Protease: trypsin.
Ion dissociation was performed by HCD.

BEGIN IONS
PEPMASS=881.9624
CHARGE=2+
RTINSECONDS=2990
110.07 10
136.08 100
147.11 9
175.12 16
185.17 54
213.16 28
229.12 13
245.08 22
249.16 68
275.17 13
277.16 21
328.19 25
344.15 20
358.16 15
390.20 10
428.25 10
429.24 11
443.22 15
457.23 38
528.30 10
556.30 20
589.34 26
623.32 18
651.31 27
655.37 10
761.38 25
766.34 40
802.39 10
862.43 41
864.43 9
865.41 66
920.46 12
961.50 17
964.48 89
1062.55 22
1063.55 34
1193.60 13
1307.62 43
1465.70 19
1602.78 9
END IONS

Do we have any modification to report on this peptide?
None to report.

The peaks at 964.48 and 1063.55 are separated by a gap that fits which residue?
Between the peaks lies a gap of 99.07, matching valine (V), for which the residue mass is 99.07.

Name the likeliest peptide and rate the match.
SRVLDEVVVDNFDQK
Chance of being right: 90%
Other contenders: none found

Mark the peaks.
y1 147.11, y2 275.17, y3 390.20, y5 651.31, y6 766.34, y7 865.41, y8 964.48, y9 1063.55, y11 1307.62, internal VLD 328.19, internal DEV 344.15, internal LDE 358.16, internal DEVV 443.22, internal VLDE 457.23

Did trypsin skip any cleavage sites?
1: after R2.

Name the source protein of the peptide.
Heat shock protein 60, mitochondrial (HSP60, P19882), residues 445 to 459.

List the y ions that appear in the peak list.
y1, y2, y3, y5, y6, y7, y8, y9 and y11.